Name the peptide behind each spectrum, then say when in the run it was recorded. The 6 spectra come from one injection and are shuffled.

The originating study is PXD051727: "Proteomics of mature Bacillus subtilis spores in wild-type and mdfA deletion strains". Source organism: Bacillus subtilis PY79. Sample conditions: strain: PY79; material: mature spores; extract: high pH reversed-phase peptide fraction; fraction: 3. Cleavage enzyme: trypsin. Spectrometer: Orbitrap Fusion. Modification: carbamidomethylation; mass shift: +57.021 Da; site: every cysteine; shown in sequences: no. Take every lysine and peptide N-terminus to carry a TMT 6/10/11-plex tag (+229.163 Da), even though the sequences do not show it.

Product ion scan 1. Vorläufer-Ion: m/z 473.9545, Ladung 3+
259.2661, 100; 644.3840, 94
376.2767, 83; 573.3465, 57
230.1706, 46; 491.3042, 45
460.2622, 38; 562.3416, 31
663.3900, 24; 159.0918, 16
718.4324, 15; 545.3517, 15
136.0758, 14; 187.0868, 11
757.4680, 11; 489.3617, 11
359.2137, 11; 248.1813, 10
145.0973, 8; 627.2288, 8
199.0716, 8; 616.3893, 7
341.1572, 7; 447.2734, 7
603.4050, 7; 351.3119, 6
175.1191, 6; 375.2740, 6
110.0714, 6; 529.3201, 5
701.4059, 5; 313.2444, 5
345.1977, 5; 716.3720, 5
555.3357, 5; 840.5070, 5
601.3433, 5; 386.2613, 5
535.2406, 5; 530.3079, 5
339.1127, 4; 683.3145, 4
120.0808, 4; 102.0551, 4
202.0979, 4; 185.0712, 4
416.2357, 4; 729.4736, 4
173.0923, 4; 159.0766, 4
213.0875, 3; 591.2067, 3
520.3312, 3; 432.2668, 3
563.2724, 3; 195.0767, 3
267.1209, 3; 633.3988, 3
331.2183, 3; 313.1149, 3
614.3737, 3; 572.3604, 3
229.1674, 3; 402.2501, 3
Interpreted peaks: y1+ +K (376.2767); y2+ +D (491.3042); y3+ +A (562.3416); y4+ +T (663.3900); b1+ +E (359.2137); b2+ +T (460.2622); b3+ +I (573.3465); b4+ +A (644.3840); b5+ +I (757.4680); b3-H2O+ (555.3357); b6-H2O+ (840.5070); a1+ (331.2183); a2+ (432.2668); a3+ (545.3517); a4+ (616.3893); a5+ (729.4736); int. TA-CO (145.0973); int. TA (173.0923); imm(E) (102.0551); intact tag (230.1706)
Peptide: ETIAITADK (confidence 0.99)
RT (min): 48.9

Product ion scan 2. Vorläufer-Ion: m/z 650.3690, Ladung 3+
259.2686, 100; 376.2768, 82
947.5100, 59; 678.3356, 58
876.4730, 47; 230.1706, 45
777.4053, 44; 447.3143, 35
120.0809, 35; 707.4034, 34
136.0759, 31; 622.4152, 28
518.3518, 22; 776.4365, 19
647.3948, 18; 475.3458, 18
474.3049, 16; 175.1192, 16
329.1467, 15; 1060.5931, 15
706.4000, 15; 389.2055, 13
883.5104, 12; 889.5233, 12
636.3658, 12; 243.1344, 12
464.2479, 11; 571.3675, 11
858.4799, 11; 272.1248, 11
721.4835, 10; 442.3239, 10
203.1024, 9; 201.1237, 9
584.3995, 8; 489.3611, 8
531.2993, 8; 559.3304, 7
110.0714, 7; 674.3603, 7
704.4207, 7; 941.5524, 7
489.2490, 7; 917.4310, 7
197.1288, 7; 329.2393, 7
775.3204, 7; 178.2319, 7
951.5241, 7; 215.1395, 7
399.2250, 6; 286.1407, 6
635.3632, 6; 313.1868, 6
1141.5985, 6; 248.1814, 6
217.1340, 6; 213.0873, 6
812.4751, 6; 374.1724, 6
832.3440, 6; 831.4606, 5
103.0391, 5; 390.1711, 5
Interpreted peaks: y1+ +K (376.2768); y2+ +A (447.3143); y3+ +A (518.3518); y4+ +E (647.3948); y5+ +E (776.4365); y6+ +I (889.5233); b3+ +TAE (531.2993); b4+ +M(+15.99) (678.3356); b5+ +V (777.4053); b6+ +V (876.4730); b7+ +A (947.5100); b8+ +I (1060.5931); b6-CH4SO+ (812.4751); b7-CH4SO+ (883.5104); int. EAA (272.1248); intact tag (230.1706)
Peptide: TAEM(+15.99)VVAIIEEAAK (confidence 0.90)
RT (min): 104.1

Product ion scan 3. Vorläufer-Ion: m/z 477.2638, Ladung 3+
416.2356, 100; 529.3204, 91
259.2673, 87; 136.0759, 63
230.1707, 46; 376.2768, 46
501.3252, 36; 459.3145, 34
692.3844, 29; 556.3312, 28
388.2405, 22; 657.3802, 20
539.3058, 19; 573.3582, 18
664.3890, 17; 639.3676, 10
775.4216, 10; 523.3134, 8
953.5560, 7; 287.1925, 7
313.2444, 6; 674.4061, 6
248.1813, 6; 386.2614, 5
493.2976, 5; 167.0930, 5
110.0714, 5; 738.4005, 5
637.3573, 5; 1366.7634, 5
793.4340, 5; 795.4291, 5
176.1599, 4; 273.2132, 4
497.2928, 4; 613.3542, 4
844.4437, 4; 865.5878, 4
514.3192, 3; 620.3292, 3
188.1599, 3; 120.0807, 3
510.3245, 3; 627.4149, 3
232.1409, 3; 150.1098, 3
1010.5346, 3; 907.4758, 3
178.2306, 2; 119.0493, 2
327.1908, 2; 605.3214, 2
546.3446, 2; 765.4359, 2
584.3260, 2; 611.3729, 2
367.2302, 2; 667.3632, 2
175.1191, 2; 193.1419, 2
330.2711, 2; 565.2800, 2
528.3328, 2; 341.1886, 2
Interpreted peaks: y1+ +K (376.2768); y2+ +M(+15.99) (523.3134); y3+ +N (637.3573); y4+ +T (738.4005); b1+ +G (287.1925); b2+ +E (416.2356); b3+ +L (529.3204); b4+ +Y (692.3844); b5+ +T (793.4340); b6+ +N (907.4758); y2-CH4SO+ (459.3145); y3-CH4SO+ (573.3582); y3-NH3+ (620.3292); y4-CH4SO+ (674.4061); b5-H2O+ (775.4216); a2+ (388.2405); a3+ (501.3252); a4+ (664.3890); a5+ (765.4359); imm(Y) (136.0759); intact tag (230.1707)
Peptide: GELYTNM(+15.99)K (confidence 0.99)
RT (min): 34.5

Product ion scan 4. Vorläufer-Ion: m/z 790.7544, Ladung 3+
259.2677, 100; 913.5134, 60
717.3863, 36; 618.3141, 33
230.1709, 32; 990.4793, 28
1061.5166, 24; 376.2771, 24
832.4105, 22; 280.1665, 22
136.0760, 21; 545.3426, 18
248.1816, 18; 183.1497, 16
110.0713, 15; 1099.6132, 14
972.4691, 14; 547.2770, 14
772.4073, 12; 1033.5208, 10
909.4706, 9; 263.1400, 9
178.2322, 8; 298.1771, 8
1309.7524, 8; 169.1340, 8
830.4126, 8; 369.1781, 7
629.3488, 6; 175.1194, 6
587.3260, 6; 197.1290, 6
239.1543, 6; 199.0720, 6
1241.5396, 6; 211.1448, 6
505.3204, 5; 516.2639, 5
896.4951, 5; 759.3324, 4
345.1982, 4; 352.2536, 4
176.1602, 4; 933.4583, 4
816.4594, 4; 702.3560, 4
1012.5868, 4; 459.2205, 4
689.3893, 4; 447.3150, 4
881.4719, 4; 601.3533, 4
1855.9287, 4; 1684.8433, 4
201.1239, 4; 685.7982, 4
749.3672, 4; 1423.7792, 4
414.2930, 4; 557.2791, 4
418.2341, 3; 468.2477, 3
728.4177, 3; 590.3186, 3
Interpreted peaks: y1+ +R (175.1194); y5+ (545.3426); y8+ +VGD (816.4594); y9+ +P (913.5134); y10+ +V (1012.5868); y11+ +S (1099.6132); y13+ +PI (1309.7524); b2+ +GM (418.2341); b3+ +E (547.2770); b4+ +A (618.3141); b5+ +V (717.3863); b6+ +D (832.4105); b7+ +T (933.4583); b8+ +G (990.4793); b9+ +A (1061.5166); y9-NH3+ (896.4951); b8-H2O+ (972.4691); a4+ (590.3186); a5+ (689.3893); a9+ (1033.5208); int. VP-CO (169.1340); int. PI-CO (183.1497); int. VP (197.1290); int. IS (201.1239); int. PI (211.1448); int. PIS-H2O (280.1665); int. PIS (298.1771); int. PVGD (369.1781); int. PVGDV (468.2477); intact tag (230.1709)
Peptide: GMEAVDTGAPISVPVGDVTLGR (confidence 0.99)
RT (min): 86.3

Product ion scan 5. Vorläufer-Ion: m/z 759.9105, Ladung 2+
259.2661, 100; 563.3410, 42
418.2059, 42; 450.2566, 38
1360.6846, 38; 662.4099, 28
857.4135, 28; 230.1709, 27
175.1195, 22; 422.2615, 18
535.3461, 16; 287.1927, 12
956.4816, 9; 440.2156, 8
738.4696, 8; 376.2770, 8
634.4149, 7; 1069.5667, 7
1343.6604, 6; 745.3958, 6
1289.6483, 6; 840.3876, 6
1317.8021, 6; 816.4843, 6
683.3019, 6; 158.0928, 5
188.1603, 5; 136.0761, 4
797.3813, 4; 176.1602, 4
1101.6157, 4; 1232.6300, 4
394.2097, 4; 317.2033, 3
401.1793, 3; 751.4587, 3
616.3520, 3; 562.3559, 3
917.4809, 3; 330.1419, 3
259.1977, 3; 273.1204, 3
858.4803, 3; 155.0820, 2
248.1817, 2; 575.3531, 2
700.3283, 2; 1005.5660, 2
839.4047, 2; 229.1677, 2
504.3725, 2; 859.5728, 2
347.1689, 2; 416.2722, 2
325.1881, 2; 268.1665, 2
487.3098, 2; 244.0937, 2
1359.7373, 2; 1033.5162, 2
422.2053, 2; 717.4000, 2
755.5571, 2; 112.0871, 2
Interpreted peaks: y1+ +R (175.1195); y3+ +GD (347.1689); y4+ +A (418.2059); y9+ (857.4135); y10+ +V (956.4816); y11+ +I (1069.5667); y12+ +Y (1232.6300); b1+ +G (287.1927); b2+ +Y (450.2566); b3+ +I (563.3410); b4+ +V (662.4099); b6+ +PG (816.4843); b9+ +LGD (1101.6157); y1-NH3+ (158.0928); y2-NH3+ (273.1204); y3-NH3+ (330.1419); y4-NH3+ (401.1793); y9-H2O+ (839.4047); y9-NH3+ (840.3876); a1+ (259.1977); a2+ (422.2615); a3+ (535.3461); a4+ (634.4149); int. PG (155.0820); int. GDA (244.0937); int. PGL (268.1665); int. PGLG (325.1881); int. PGLGD (440.2156); imm(R-NH3) (112.0871); imm(Y) (136.0761); intact tag (230.1709)
Peptide: GYIVPGLGDAGDR (confidence 0.99)
RT (min): 63.1

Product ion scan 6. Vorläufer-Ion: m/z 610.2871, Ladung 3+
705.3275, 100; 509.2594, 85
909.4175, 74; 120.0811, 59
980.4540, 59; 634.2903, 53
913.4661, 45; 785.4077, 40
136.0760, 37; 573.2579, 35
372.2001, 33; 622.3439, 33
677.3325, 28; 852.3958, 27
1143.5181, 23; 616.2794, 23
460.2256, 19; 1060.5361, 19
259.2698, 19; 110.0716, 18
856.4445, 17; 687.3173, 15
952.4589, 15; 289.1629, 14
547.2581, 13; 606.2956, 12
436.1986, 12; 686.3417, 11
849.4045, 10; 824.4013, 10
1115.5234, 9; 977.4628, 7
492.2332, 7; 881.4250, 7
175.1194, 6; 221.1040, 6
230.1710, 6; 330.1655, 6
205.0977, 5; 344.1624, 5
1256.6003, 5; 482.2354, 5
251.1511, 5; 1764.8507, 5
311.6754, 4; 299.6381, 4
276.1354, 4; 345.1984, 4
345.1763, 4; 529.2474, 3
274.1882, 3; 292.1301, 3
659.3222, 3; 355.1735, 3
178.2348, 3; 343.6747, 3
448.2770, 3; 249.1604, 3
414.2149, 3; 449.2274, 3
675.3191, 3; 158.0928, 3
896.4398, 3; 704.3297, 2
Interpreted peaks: y1+ +R (175.1194); y3+ +GG (289.1629); y4+ +M(+15.99) (436.1986); y5+ +H (573.2579); y6+ +L (686.3417); y6++ (343.6747); y7+ +Y (849.4045); y9+ +GA (977.4628); b1+ +D (345.1984); b2+ +D (460.2256); b3+ +S (547.2581); b4+ +S (634.2903); b5+ +A (705.3275); b6+ +F (852.3958); b7+ +G (909.4175); b8+ +A (980.4540); b9+ +Y (1143.5181); b10+ +L (1256.6003); y1-NH3+ (158.0928); y4-CH4SO+ (372.2001); y5-CH4SO+ (509.2594); y6-CH4SO+ (622.3439); y6-CH4SO++ (311.6754); y7-CH4SO+ (785.4077); y8-CH4SO+ (856.4445); y9-CH4SO+ (913.4661); y10-CH4SO+ (1060.5361); b3-H2O+ (529.2474); b4-H2O+ (616.2794); b5-H2O+ (687.3173); a4+ (606.2956); a5+ (677.3325); a6+ (824.4013); a7+ (881.4250); a8+ (952.4589); a9+ (1115.5234); int. FG (205.0977); int. LH (251.1511); int. AFG (276.1354); int. GAY (292.1301); int. YLH (414.2149); imm(H) (110.0716); imm(F) (120.0811); imm(Y) (136.0760); intact tag (230.1710)
Peptide: DDSSAFGAYLHM(+15.99)GGR (confidence 0.99)
RT (min): 49.9